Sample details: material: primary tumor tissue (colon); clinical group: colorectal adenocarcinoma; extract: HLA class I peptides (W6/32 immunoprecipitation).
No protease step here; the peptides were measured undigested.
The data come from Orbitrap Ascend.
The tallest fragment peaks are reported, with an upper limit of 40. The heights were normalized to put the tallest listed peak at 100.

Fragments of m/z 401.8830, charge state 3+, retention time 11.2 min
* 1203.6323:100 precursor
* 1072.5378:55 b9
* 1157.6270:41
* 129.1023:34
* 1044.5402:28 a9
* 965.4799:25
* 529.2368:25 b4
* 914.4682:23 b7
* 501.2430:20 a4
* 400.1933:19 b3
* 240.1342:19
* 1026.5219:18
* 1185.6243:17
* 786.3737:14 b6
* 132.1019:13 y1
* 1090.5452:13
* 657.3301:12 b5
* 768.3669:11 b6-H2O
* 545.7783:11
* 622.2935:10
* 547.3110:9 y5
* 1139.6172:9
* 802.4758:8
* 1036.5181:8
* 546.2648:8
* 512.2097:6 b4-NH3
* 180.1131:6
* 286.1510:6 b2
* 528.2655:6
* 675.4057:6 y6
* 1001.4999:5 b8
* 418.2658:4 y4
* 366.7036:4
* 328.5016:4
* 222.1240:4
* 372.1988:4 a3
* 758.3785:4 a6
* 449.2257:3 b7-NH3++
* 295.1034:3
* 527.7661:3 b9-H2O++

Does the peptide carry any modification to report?
No reportable modification.

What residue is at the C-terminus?
Leucine or isoleucine (L/I)

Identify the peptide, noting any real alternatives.
RENEKEKSAL
Probability correct: 99%